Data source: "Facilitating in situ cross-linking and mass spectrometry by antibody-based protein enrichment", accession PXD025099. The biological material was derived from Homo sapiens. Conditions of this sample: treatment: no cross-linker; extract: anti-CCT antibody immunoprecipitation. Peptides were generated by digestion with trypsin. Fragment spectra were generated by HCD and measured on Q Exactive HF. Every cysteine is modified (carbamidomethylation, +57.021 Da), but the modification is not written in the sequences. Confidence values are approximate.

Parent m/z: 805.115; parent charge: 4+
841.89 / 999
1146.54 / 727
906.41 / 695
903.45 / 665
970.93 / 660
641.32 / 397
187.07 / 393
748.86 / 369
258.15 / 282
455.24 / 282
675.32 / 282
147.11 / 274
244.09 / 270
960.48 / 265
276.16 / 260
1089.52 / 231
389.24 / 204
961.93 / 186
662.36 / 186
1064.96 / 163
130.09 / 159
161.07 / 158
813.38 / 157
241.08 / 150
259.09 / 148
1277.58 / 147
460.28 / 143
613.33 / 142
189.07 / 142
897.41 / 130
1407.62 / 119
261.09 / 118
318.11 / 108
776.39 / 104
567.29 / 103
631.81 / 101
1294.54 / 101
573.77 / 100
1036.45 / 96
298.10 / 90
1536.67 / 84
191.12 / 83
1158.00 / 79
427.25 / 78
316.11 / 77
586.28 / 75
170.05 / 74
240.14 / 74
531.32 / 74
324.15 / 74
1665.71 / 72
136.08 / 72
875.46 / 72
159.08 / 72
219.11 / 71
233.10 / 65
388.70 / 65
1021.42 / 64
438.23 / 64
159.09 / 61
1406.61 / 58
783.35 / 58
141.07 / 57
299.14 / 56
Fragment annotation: y1 at 147.11, y2 at 276.16, y3 at 389.24, y4 at 460.28, y5 at 531.32, y6 at 662.36, y10++ at 567.29, y11++ at 631.81, y12++ at 675.32, y13++ at 748.86, y14++ at 813.38, y15++ at 841.89, y17++ at 970.93, y18++ at 1036.45, y19++ at 1064.96, y21++ at 1158.00, b2 at 219.11, b4 at 455.24, b5 at 641.32, b7 at 903.45, b8 at 960.48, b9 at 1089.52, b10 at 1146.54, b10++ at 573.77, b11 at 1277.58, y1-NH3 at 130.09, y2-H2O at 258.15, y16-H2O++ at 897.41, y17-H2O++ at 961.93, a2 at 191.12, a4 at 427.25, a5 at 613.33, a7 at 875.46, internal-GE-CO at 159.08, internal-GM-CO at 161.07, internal-GE at 187.07, internal-GM at 189.07, internal-ME-CO at 233.10, internal-EE-H2O at 241.08, internal-GEG at 244.09, internal-EE at 259.09, internal-ME at 261.09, internal-EEG-H2O at 298.10, internal-EEG at 316.11, internal-EGM at 318.11, internal-HW at 324.15, internal-VHWY at 586.28, Y immonium at 136.08, W immonium at 159.09
Shortlist: {"AFVHWYVGEGMEEGEFSEAREDMAALEK": "very strong"}
Modified residues: none
Chemical formula: C142H205N35O47S2
Calculated monoisotopic mass: 3216.4169 Da
Intensity explained: 85%
Cleavages seen: 20 of 27
Neutral mass: 3216.431 Da